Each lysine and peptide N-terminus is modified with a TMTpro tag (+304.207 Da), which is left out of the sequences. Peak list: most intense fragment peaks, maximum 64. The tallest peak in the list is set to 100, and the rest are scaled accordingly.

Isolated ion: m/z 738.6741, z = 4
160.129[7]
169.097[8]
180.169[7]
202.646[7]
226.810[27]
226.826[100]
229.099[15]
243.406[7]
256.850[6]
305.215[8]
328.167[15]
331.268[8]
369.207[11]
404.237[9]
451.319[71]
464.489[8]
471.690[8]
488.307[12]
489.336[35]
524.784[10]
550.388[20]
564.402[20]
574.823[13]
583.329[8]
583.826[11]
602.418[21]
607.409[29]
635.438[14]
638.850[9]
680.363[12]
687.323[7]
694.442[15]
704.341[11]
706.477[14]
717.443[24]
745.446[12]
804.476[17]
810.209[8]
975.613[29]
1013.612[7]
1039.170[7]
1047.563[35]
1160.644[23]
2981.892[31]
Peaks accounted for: [(169.097, "int PA"), (229.099, "int PM"), (305.215, "tag ion"), (328.167, "int PMV"), (451.319, "y1"), (488.307, "y7++"), (489.336, "b2"), (550.388, "y2"), (602.418, "b3"), (607.409, "y3"), (694.442, "y4"), (704.341, "int PMVVYN"), (717.443, "b4"), (804.476, "b5"), (975.613, "y7"), (1047.563, "b8"), (1160.644, "b9")]
ID: AIIDSADGLPMVVYNIPALSGVK
Match confidence: 99%
Elemental formula: C122[13C]14H225N27[15N]4O38S
Precursor mass error: -0.9 ppm
Backbone bonds with an ion: 11 of 22
Observed mass: 2950.667 Da
Stretches of unproven order: A1-I2, A6-G8, P10-I16, P17-L19

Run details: Cleaved with trypsin. Source instrument: Orbitrap Fusion Lumos.